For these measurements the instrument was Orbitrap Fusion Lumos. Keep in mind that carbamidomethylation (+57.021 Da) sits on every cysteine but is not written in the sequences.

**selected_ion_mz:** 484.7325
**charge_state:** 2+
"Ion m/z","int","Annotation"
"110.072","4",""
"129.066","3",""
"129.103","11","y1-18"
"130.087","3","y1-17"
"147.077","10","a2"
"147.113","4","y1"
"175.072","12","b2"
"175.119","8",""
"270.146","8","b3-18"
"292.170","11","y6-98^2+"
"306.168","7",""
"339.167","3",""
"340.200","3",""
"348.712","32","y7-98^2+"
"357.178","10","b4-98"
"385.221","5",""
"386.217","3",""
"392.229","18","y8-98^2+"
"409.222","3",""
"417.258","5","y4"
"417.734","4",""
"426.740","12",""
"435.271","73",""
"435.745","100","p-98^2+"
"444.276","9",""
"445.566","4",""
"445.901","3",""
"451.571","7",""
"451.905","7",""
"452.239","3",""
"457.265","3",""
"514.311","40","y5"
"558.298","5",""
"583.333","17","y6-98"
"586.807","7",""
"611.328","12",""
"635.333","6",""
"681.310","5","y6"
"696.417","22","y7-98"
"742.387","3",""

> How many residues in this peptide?
It has 9 residues.

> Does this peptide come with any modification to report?
Yes. Modification entry: phosphorylation on S4.

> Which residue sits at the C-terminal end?
It is lysine (K).

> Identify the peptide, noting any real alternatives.
SSLS(ph)PGRGK
Confidence: very strong, 99%
Runners-up: nothing close

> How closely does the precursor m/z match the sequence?
The deviation from the calculated m/z of 484.7317 is +1.7 ppm.